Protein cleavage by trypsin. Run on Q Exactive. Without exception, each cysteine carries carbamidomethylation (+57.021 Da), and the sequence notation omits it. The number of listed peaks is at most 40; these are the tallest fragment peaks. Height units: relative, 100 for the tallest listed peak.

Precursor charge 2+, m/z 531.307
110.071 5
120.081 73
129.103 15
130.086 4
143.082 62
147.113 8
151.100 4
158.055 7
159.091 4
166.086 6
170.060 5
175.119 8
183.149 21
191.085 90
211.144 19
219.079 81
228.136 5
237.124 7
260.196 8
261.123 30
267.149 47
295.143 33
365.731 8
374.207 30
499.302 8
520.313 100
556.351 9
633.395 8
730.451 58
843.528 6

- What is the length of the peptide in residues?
  Number of residues: 9.

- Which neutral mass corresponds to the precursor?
  Mass (neutral) 1060.599 Da, computed as (m/z − 1.00728) × 2.

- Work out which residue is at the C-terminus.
  K = lysine.

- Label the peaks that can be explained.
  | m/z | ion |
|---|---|
| 147.11 | y1 |
| 260.20 | y2 |
| 520.31 | y4 |
| 633.40 | y5 |
| 730.45 | y6 |
| 365.73 | y6^2 |
| 843.53 | y7 |
| 219.08 | b2 |
| 129.10 | y1-H2O |
| 130.09 | y1-NH3 |
| 191.09 | a2 |
| 183.15 | int(LP-CO) |
| 211.14 | int(LP) |
| 261.12 | int(PY) |
| 374.21 | int(LPY) |

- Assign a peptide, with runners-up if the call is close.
  SMLPLPYLK, probability 99%

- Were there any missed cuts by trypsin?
  There are none.

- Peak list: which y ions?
  y1, y2, y4, y5, y6 and y7.

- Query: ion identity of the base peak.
  Ion: y4. m/z: 520.313. Corresponds to the last 4 residues (PYLK), charge 1+.